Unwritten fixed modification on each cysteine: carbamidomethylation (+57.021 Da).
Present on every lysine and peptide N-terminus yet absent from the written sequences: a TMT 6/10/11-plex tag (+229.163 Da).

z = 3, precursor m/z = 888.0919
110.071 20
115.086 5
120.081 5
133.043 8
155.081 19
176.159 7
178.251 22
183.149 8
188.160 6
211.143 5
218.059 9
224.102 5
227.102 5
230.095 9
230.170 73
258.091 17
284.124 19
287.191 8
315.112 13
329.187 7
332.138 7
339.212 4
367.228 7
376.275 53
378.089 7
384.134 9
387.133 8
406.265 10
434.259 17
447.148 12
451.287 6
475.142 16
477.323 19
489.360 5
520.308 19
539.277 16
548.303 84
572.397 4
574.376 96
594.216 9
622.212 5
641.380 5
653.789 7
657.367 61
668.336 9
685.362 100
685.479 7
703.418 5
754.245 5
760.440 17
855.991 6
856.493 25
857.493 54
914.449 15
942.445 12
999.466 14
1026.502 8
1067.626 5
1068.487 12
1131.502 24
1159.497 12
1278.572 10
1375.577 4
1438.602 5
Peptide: GFNHPCGCFCEPLPGEPTK, high
Monoisotopic mass: 2661.2544 Da
Precursor error: -0.2 ppm
Protein: StAR-related lipid transfer protein 5 (STARD5, Q9NSY2)
Assignments: 110.071 immonium H | 120.081 immonium F | 133.043 immonium C(cam) | 155.081 int(PG) | 183.149 int(PL-CO) | 211.143 int(PL) | 218.059 int(CG) | 227.102 int(EP) | 230.095 int(PC-CO) | 230.170 cleaved tag | 258.091 int(PC) | 284.124 int(PGE) | 287.191 b1 | 315.112 int(PCG) | 376.275 y1 | 378.089 int(CGC) | 387.133 int(CEP) | 406.265 a2 | 434.259 b2 | 475.142 int(PCGC) | 477.323 y2 | 520.308 a3 | 548.303 b3 | 574.376 y3 | 622.212 int(PCGCF) | 653.789 b9²⁺ | 657.367 a4 | 668.336 b4-NH3 | 685.362 b4 | 703.418 y4 | 760.440 y5 | 857.493 y6 | 914.449 a6 | 942.445 b6 | 999.466 b7 | 1067.626 y8 | 1131.502 a8 | 1159.497 b8

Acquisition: Organism(s): Homo sapiens. Experimental condition: material: secretome (cell culture supernatant). Digestion protease: trypsin. MS used: Q Exactive.